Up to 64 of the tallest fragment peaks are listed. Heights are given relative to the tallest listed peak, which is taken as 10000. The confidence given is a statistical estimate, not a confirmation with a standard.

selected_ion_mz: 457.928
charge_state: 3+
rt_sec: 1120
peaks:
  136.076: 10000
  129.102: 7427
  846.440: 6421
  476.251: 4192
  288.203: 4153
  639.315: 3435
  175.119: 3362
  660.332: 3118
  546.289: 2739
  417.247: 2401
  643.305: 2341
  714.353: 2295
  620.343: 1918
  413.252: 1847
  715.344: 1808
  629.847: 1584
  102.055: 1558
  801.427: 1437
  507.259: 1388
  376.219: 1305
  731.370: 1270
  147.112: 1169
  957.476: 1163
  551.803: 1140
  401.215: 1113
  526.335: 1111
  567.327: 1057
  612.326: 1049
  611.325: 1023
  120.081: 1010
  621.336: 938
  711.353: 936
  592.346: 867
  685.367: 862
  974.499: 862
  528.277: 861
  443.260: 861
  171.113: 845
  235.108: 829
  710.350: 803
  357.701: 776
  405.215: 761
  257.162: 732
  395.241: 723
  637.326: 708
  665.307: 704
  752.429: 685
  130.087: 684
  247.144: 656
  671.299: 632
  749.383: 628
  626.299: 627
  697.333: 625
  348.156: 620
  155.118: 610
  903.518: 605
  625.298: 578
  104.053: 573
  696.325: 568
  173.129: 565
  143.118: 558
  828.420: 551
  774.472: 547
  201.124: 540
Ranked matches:
* IGVKQPELMTQK (confidence 0.99)
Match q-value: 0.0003 | Protein match: 2,3-bisphosphoglycerate-independent phosphoglycerate mutase (gpmI, F0RAR1) | Protein positions: 491-502 | Taxon: Cellulophaga lytica | Measured neutral mass: 1370.762 Da | Specificity: one end was not made by the enzyme | Order taken from the database: T10-Q11
Ion assignments:
ion	m/z
y1	147.112
y3	376.219
y4	507.259
y5	620.343
y6	749.383
y7	846.440
y8	974.499
y9^2+	551.803
y11^2+	629.847
b2	171.113
b5	526.335
b7	752.429
y1-18	129.102
y1-17	130.087
y2-18	257.162
y6-18	731.370
y7-18	828.420
y8-17	957.476
y11-17^2+	621.336
a2	143.118
GVKQ internal	413.252
immonium E	102.055
immonium M	104.053

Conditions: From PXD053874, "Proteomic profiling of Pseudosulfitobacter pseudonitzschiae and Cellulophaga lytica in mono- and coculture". The study's record names Cellulophaga lytica and Pseudosulfitobacter pseudonitzschiae. The sample: material: cells from agar colonies; medium: RMAR agar (1.2% agar). Protease used: trypsin. MS/MS on Orbitrap Exploris 480, fragmentation by HCD.